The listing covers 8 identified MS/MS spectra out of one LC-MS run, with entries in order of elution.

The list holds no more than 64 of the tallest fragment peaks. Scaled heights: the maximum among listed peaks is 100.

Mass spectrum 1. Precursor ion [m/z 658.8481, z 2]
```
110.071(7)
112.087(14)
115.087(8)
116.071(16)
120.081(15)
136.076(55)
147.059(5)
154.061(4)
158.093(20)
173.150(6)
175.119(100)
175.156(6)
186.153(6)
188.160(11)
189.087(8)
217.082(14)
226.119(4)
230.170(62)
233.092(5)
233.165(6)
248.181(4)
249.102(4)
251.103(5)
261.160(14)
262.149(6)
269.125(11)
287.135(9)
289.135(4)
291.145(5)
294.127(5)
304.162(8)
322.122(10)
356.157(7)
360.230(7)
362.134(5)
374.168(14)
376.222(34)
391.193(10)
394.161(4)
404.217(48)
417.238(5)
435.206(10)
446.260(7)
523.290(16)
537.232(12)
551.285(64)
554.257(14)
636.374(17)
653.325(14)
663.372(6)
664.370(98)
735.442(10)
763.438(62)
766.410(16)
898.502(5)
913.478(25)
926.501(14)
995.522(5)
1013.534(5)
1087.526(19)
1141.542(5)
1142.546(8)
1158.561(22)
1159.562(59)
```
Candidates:
1. [+229.1629]-C[+71.0371]FLVYSER (probable, 90%)
Fragment annotation:
```
110.071(7) "unassigned"
112.087(14) "immonium R-NH3"
115.087(8) "unassigned"
116.071(16) "unassigned"
120.081(15) "immonium F"
136.076(55) "immonium Y"
147.059(5) "unassigned"
154.061(4) "unassigned"
158.093(20) "y1-NH3"
173.150(6) "unassigned"
175.119(100) "y1"
175.156(6) "unassigned"
186.153(6) "unassigned"
188.160(11) "unassigned"
189.087(8) "int SE-CO"
217.082(14) "int SE"
226.119(4) "unassigned"
230.170(62) "intact tag"
233.092(5) "int YS-H2O"
233.165(6) "int FL-CO"
248.181(4) "unassigned"
249.102(4) "unassigned"
251.103(5) "int YS"
261.160(14) "int FL"
262.149(6) "unassigned"
269.125(11) "unassigned"
287.135(9) "y2-NH3"
289.135(4) "unassigned"
291.145(5) "unassigned"
294.127(5) "unassigned"
304.162(8) "y2"
322.122(10) "unassigned"
356.157(7) "unassigned"
360.230(7) "int FLV"
362.134(5) "unassigned"
374.168(14) "y3-NH3"
376.222(34) "a1"
391.193(10) "y3"
394.161(4) "unassigned"
404.217(48) "b1"
417.238(5) "unassigned"
435.206(10) "unassigned"
446.260(7) "unassigned"
523.290(16) "a2"
537.232(12) "y4-NH3"
551.285(64) "b2"
554.257(14) "y4"
636.374(17) "a3"
653.325(14) "y5"
663.372(6) "unassigned"
664.370(98) "b3"
735.442(10) "a4"
763.438(62) "b4"
766.410(16) "y6"
898.502(5) "a5"
913.478(25) "y7"
926.501(14) "b5"
995.522(5) "b6-H2O"
1013.534(5) "b6"
1087.526(19) "unassigned"
1141.542(5) "unassigned"
1142.546(8) "unassigned"
1158.561(22) "unassigned"
1159.562(59) "unassigned"
```

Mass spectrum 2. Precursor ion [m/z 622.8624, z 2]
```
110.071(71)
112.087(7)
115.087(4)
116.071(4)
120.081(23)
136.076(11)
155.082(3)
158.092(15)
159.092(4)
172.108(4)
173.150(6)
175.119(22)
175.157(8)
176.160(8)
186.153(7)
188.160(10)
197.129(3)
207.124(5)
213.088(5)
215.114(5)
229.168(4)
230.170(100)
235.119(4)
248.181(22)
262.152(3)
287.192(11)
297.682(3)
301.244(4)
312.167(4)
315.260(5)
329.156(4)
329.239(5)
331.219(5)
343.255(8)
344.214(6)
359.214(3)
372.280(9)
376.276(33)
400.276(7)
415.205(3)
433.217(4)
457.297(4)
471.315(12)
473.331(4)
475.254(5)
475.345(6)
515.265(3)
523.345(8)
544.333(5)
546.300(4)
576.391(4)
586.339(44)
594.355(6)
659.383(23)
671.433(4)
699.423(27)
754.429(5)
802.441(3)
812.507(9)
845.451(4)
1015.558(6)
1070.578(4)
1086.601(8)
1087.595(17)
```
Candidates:
1. (tmt)-GIADLLSNGR (secure, 99%)
Fragment annotation:
```
110.071(71) "unassigned"
112.087(7) "immonium R-NH3"
115.087(4) "unassigned"
116.071(4) "unassigned"
120.081(23) "unassigned"
136.076(11) "unassigned"
155.082(3) "unassigned"
158.092(15) "y1-NH3"
159.092(4) "unassigned"
172.108(4) "unassigned"
173.150(6) "unassigned"
175.119(22) "y1"
175.157(8) "unassigned"
176.160(8) "unassigned"
186.153(7) "unassigned"
188.160(10) "unassigned"
197.129(3) "unassigned"
207.124(5) "unassigned"
213.088(5) "unassigned"
215.114(5) "y2-NH3"
229.168(4) "unassigned"
230.170(100) "intact tag"
235.119(4) "unassigned"
248.181(22) "unassigned"
262.152(3) "unassigned"
287.192(11) "b1"
297.682(3) "unassigned"
301.244(4) "unassigned"
312.167(4) "unassigned"
315.260(5) "unassigned"
329.156(4) "y3-NH3"
329.239(5) "unassigned"
331.219(5) "unassigned"
343.255(8) "unassigned"
344.214(6) "unassigned"
359.214(3) "unassigned"
372.280(9) "a2"
376.276(33) "unassigned"
400.276(7) "b2"
415.205(3) "y4-H2O"
433.217(4) "y4"
457.297(4) "unassigned"
471.315(12) "b3"
473.331(4) "unassigned"
475.254(5) "unassigned"
475.345(6) "unassigned"
515.265(3) "unassigned"
523.345(8) "unassigned"
544.333(5) "unassigned"
546.300(4) "y5"
576.391(4) "unassigned"
586.339(44) "b4"
594.355(6) "unassigned"
659.383(23) "y6"
671.433(4) "a5"
699.423(27) "b5"
754.429(5) "unassigned"
802.441(3) "unassigned"
812.507(9) "b6"
845.451(4) "y8"
1015.558(6) "unassigned"
1070.578(4) "unassigned"
1086.601(8) "unassigned"
1087.595(17) "unassigned"
```

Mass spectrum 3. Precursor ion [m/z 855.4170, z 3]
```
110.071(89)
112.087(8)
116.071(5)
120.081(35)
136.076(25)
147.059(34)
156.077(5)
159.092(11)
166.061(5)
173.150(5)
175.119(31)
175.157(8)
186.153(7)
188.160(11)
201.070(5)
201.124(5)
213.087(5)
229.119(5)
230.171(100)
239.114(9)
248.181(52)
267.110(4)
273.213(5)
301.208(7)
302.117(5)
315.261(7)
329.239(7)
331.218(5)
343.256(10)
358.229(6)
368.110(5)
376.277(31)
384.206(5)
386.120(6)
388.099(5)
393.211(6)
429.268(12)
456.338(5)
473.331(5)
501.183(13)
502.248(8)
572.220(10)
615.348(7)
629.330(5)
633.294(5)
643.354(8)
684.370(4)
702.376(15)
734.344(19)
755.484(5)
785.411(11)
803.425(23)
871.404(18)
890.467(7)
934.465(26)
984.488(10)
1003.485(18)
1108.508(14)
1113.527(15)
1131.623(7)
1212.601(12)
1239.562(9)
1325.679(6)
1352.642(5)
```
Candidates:
1. [+229.1629]-AQWSTMC[+71.0371]MLVELHTQSQDR (probable, 90%)
Fragment annotation:
```
110.071(89) "immonium H"
112.087(8) "immonium R-NH3"
116.071(5) "unassigned"
120.081(35) "unassigned"
136.076(25) "unassigned"
147.059(34) "unassigned"
156.077(5) "unassigned"
159.092(11) "immonium W"
166.061(5) "unassigned"
173.150(5) "unassigned"
175.119(31) "y1"
175.157(8) "unassigned"
186.153(7) "unassigned"
188.160(11) "unassigned"
201.070(5) "unassigned"
201.124(5) "int VE-CO"
213.087(5) "unassigned"
229.119(5) "int VE"
230.171(100) "intact tag"
239.114(9) "int HT"
248.181(52) "unassigned"
267.110(4) "unassigned"
273.213(5) "a1"
301.208(7) "b1"
302.117(5) "unassigned"
315.261(7) "unassigned"
329.239(7) "unassigned"
331.218(5) "unassigned"
343.256(10) "unassigned"
358.229(6) "unassigned"
368.110(5) "unassigned"
376.277(31) "unassigned"
384.206(5) "unassigned"
386.120(6) "unassigned"
388.099(5) "unassigned"
393.211(6) "unassigned"
429.268(12) "b2"
456.338(5) "unassigned"
473.331(5) "unassigned"
501.183(13) "unassigned"
502.248(8) "unassigned"
572.220(10) "unassigned"
615.348(7) "b3"
629.330(5) "unassigned"
633.294(5) "y5"
643.354(8) "unassigned"
684.370(4) "b4-H2O"
702.376(15) "b4"
734.344(19) "y6"
755.484(5) "unassigned"
785.411(11) "b5-H2O"
803.425(23) "b5"
871.404(18) "y7"
890.467(7) "unassigned"
934.465(26) "b6"
984.488(10) "y8"
1003.485(18) "unassigned"
1108.508(14) "b7"
1113.527(15) "y9"
1131.623(7) "unassigned"
1212.601(12) "y10"
1239.562(9) "b8"
1325.679(6) "y11"
1352.642(5) "b9"
```

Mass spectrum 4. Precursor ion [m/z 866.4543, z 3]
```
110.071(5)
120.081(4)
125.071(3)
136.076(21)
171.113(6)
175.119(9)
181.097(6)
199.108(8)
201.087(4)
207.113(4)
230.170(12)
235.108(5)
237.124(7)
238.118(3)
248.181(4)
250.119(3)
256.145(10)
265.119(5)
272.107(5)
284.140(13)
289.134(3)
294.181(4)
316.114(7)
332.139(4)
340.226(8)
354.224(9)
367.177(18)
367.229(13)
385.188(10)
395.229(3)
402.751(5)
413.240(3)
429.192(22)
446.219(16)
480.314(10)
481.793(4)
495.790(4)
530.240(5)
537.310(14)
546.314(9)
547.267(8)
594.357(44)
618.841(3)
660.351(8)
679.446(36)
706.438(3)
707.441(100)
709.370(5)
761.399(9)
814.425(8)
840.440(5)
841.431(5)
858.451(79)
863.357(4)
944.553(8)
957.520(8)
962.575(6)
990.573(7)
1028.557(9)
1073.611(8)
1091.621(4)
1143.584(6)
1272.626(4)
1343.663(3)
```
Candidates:
1. [+229.1629]-HLGGIPWTYAEDAVPTLTPC[+71.0371]R (probable, 90%)
Fragment annotation:
```
110.071(5) "immonium H"
120.081(4) "unassigned"
125.071(3) "unassigned"
136.076(21) "immonium Y"
171.113(6) "int LG"
175.119(9) "y1"
181.097(6) "int PT-H2O"
199.108(8) "int PT"
201.087(4) "int AE"
207.113(4) "int YA-CO"
230.170(12) "intact tag"
235.108(5) "int YA"
237.124(7) "int TY-CO"
238.118(3) "unassigned"
248.181(4) "unassigned"
250.119(3) "unassigned"
256.145(10) "int PW-CO"
265.119(5) "int TY"
272.107(5) "int PC[+71.0371]"
284.140(13) "int PW"
289.134(3) "unassigned"
294.181(4) "unassigned"
316.114(7) "int AED"
332.139(4) "y2-NH3"
340.226(8) "unassigned"
354.224(9) "b5++"
367.177(18) "int PWT-H2O"
367.229(13) "b1"
385.188(10) "int PWT"
395.229(3) "unassigned"
402.751(5) "b6++"
413.240(3) "int PTLT"
429.192(22) "y3-NH3"
446.219(16) "y3"
480.314(10) "b2"
481.793(4) "unassigned"
495.790(4) "b7++"
530.240(5) "y4-NH3"
537.310(14) "b8-H2O++"
546.314(9) "b8++"
547.267(8) "y4"
594.357(44) "b4"
618.841(3) "b9-H2O++"
660.351(8) "y5"
679.446(36) "a5"
706.438(3) "unassigned"
707.441(100) "b5"
709.370(5) "unassigned"
761.399(9) "y6"
814.425(8) "unassigned"
840.440(5) "y7-H2O"
841.431(5) "y7-NH3"
858.451(79) "y7"
863.357(4) "unassigned"
944.553(8) "unassigned"
957.520(8) "y8"
962.575(6) "a7"
990.573(7) "b7"
1028.557(9) "y9"
1073.611(8) "b8-H2O"
1091.621(4) "b8"
1143.584(6) "y10"
1272.626(4) "y11"
1343.663(3) "y12"
```

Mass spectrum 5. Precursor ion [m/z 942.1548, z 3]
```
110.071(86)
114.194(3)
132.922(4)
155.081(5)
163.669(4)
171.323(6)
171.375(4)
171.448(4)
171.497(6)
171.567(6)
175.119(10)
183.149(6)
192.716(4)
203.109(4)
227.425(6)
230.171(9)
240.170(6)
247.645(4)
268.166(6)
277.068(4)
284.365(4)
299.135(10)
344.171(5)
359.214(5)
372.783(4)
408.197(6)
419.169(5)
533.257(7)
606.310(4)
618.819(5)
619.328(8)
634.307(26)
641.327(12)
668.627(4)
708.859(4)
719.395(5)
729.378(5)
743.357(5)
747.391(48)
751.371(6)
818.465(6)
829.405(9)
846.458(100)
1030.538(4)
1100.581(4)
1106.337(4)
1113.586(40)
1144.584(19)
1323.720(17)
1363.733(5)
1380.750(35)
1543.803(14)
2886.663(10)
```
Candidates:
1. [+229.1629]-EC[+71.0371]TIVPSNHYGPIPGIPVGTMWR (probable, 90%)
Fragment annotation:
```
110.071(86) "immonium H"
114.194(3) "unassigned"
132.922(4) "unassigned"
155.081(5) "int GP"
163.669(4) "unassigned"
171.323(6) "unassigned"
171.375(4) "unassigned"
171.448(4) "unassigned"
171.497(6) "unassigned"
171.567(6) "unassigned"
175.119(10) "y1"
183.149(6) "unassigned"
192.716(4) "unassigned"
203.109(4) "unassigned"
227.425(6) "unassigned"
230.171(9) "intact tag"
240.170(6) "unassigned"
247.645(4) "unassigned"
268.166(6) "int GPI"
277.068(4) "unassigned"
284.365(4) "unassigned"
299.135(10) "int PSN"
344.171(5) "y2-NH3"
359.214(5) "b1"
372.783(4) "unassigned"
408.197(6) "unassigned"
419.169(5) "unassigned"
533.257(7) "b2"
606.310(4) "a3"
618.819(5) "unassigned"
619.328(8) "unassigned"
634.307(26) "b3"
641.327(12) "b9++"
668.627(4) "unassigned"
708.859(4) "unassigned"
719.395(5) "a4"
729.378(5) "b4-H2O"
743.357(5) "unassigned"
747.391(48) "b4"
751.371(6) "b11++"
818.465(6) "a5"
829.405(9) "y7-NH3"
846.458(100) "b5"
1030.538(4) "b7"
1100.581(4) "unassigned"
1106.337(4) "unassigned"
1113.586(40) "y10"
1144.584(19) "b8"
1323.720(17) "y12"
1363.733(5) "y13-NH3"
1380.750(35) "y13"
1543.803(14) "y14"
2886.663(10) "unassigned"
```

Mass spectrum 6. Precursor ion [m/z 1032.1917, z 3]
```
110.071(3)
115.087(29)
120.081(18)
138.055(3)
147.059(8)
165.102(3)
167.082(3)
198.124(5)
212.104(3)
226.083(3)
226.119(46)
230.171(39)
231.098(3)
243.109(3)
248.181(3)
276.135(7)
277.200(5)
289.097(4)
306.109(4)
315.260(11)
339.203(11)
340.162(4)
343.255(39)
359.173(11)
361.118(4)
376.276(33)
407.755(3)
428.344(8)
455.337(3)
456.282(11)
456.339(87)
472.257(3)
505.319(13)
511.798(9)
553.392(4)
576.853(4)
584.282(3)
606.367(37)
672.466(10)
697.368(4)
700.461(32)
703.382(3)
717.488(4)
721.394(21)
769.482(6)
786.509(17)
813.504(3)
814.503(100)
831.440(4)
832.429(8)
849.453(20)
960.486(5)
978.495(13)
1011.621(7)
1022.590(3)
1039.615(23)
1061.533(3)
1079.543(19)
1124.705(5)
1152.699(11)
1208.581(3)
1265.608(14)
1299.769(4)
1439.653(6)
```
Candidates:
1. [+229.1629]-LLPFNPQLFQNNC[+71.0371]GETEQDTEK[+229.1629] (probable, 90%)
Fragment annotation:
```
110.071(3) "unassigned"
115.087(29) "unassigned"
120.081(18) "immonium F"
138.055(3) "unassigned"
147.059(8) "unassigned"
165.102(3) "unassigned"
167.082(3) "unassigned"
198.124(5) "int PQ-CO"
212.104(3) "int NP"
226.083(3) "unassigned"
226.119(46) "int PQ"
230.171(39) "intact tag"
231.098(3) "int ET"
243.109(3) "int QN"
248.181(3) "unassigned"
276.135(7) "int FQ"
277.200(5) "unassigned"
289.097(4) "int NC[+71.0371]"
306.109(4) "unassigned"
315.260(11) "a1"
339.203(11) "int PQL"
340.162(4) "int NPQ"
343.255(39) "b1"
359.173(11) "int PFN"
361.118(4) "int C[+71.0371]GE"
376.276(33) "y1"
407.755(3) "unassigned"
428.344(8) "a2"
455.337(3) "unassigned"
456.282(11) "unassigned"
456.339(87) "b2"
472.257(3) "int LPFN"
505.319(13) "y2"
511.798(9) "unassigned"
553.392(4) "b3"
576.853(4) "unassigned"
584.282(3) "int PFNPQ"
606.367(37) "y3"
672.466(10) "a4"
697.368(4) "int PFNPQL"
700.461(32) "b4"
703.382(3) "y4-H2O"
717.488(4) "unassigned"
721.394(21) "y4"
769.482(6) "unassigned"
786.509(17) "a5"
813.504(3) "unassigned"
814.503(100) "b5"
831.440(4) "y5-H2O"
832.429(8) "y5-NH3"
849.453(20) "y5"
960.486(5) "y6-H2O"
978.495(13) "y6"
1011.621(7) "a7"
1022.590(3) "b7-NH3"
1039.615(23) "b7"
1061.533(3) "y7-H2O"
1079.543(19) "y7"
1124.705(5) "a8"
1152.699(11) "b8"
1208.581(3) "y8"
1265.608(14) "y9"
1299.769(4) "b9"
1439.653(6) "y10"
```

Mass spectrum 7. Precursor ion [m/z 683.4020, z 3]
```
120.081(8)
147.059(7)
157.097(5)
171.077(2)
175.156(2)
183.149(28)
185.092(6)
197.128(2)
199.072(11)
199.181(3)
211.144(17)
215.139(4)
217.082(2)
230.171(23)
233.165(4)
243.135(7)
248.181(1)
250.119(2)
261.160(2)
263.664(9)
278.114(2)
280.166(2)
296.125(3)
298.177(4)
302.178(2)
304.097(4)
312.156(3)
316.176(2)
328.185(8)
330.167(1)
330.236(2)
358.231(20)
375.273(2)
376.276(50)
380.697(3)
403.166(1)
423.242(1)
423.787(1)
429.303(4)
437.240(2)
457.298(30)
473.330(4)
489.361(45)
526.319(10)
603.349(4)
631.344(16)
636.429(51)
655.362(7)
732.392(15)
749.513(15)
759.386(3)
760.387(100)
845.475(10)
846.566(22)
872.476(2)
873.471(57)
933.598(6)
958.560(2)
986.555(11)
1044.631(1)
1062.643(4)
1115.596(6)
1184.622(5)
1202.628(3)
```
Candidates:
1. [+229.1629]-QVC[+71.0371]EIIESPLFLK[+229.1629] (probable, 90%)
Fragment annotation:
```
120.081(8) "immonium F"
147.059(7) "unassigned"
157.097(5) "int SP-CO"
171.077(2) "unassigned"
175.156(2) "unassigned"
183.149(28) "int PL-CO"
185.092(6) "int SP"
197.128(2) "unassigned"
199.072(11) "int ES-H2O"
199.181(3) "unassigned"
211.144(17) "int PL"
215.139(4) "int EI-CO"
217.082(2) "int ES"
230.171(23) "intact tag"
233.165(4) "int LF-CO"
243.135(7) "int EI"
248.181(1) "unassigned"
250.119(2) "unassigned"
261.160(2) "int LF"
263.664(9) "unassigned"
278.114(2) "unassigned"
280.166(2) "int SPL-H2O"
296.125(3) "unassigned"
298.177(4) "int SPL"
302.178(2) "unassigned"
304.097(4) "int C[+71.0371]E"
312.156(3) "int IES-H2O"
316.176(2) "unassigned"
328.185(8) "unassigned"
330.167(1) "int IES"
330.236(2) "a1"
358.231(20) "b1"
375.273(2) "unassigned"
376.276(50) "y1"
380.697(3) "unassigned"
403.166(1) "int VC[+71.0371]E"
423.242(1) "unassigned"
423.787(1) "y5++"
429.303(4) "a2"
437.240(2) "unassigned"
457.298(30) "b2"
473.330(4) "unassigned"
489.361(45) "y2"
526.319(10) "unassigned"
603.349(4) "a3"
631.344(16) "b3"
636.429(51) "y3"
655.362(7) "unassigned"
732.392(15) "a4"
749.513(15) "y4"
759.386(3) "unassigned"
760.387(100) "b4"
845.475(10) "a5"
846.566(22) "y5"
872.476(2) "unassigned"
873.471(57) "b5"
933.598(6) "y6"
958.560(2) "a6"
986.555(11) "b6"
1044.631(1) "y7-H2O"
1062.643(4) "y7"
1115.596(6) "b7"
1184.622(5) "b8-H2O"
1202.628(3) "b8"
```

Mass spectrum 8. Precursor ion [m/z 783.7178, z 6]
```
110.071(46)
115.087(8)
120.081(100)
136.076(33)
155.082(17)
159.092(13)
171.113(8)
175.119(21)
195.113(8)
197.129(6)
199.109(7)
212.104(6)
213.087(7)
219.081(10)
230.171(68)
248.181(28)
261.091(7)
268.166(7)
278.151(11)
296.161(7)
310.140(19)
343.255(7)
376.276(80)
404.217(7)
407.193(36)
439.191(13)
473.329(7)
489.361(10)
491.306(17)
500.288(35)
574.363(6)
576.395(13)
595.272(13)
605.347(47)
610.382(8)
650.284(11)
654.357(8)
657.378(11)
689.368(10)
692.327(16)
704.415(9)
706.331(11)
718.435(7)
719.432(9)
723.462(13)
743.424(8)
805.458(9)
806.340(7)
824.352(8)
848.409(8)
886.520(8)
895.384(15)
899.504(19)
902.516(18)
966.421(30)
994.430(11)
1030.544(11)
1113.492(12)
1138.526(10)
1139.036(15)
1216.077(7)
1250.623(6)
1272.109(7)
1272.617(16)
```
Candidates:
1. [+229.1629]-C[+71.0371]MDSSAAFLQGLWQHYHPGLPPPDVADMEFGPPTVNDK[+229.1629] (probable, 90%)
Fragment annotation:
```
110.071(46) "immonium H"
115.087(8) "unassigned"
120.081(100) "immonium F"
136.076(33) "immonium Y"
155.082(17) "int PG"
159.092(13) "immonium W"
171.113(8) "int GL"
175.119(21) "unassigned"
195.113(8) "int PP"
197.129(6) "unassigned"
199.109(7) "int PT"
212.104(6) "unassigned"
213.087(7) "int PD"
219.081(10) "unassigned"
230.171(68) "intact tag"
248.181(28) "unassigned"
261.091(7) "int ME"
268.166(7) "int PGL"
278.151(11) "int PPT-H2O"
296.161(7) "int PPT"
310.140(19) "int PPD"
343.255(7) "unassigned"
376.276(80) "y1"
404.217(7) "b1"
407.193(36) "int PPPD"
439.191(13) "unassigned"
473.329(7) "unassigned"
489.361(10) "unassigned"
491.306(17) "y2"
500.288(35) "y7++"
574.363(6) "unassigned"
576.395(13) "unassigned"
595.272(13) "int PPDVAD"
605.347(47) "y3"
610.382(8) "unassigned"
650.284(11) "b3"
654.357(8) "unassigned"
657.378(11) "unassigned"
689.368(10) "unassigned"
692.327(16) "unassigned"
704.415(9) "y4"
706.331(11) "unassigned"
718.435(7) "unassigned"
719.432(9) "unassigned"
723.462(13) "unassigned"
743.424(8) "unassigned"
805.458(9) "y5"
806.340(7) "b5-H2O"
824.352(8) "b5"
848.409(8) "b20+++"
886.520(8) "unassigned"
895.384(15) "b6"
899.504(19) "unassigned"
902.516(18) "y6"
966.421(30) "b7"
994.430(11) "unassigned"
1030.544(11) "unassigned"
1113.492(12) "b8"
1138.526(10) "b17++"
1139.036(15) "b17++ isotope"
1216.077(7) "unassigned"
1250.623(6) "unassigned"
1272.109(7) "b20++"
1272.617(16) "b20++ isotope"
```

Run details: Taxonomy: Homo sapiens. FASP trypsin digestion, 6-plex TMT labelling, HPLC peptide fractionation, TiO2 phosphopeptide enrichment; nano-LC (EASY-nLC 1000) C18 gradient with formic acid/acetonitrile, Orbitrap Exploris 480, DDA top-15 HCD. Sample details: strain: HUDEP2; material: cells; mixed conditions: wild type and HBB knockout. The digestion used trypsin. Fragmentation method: HCD.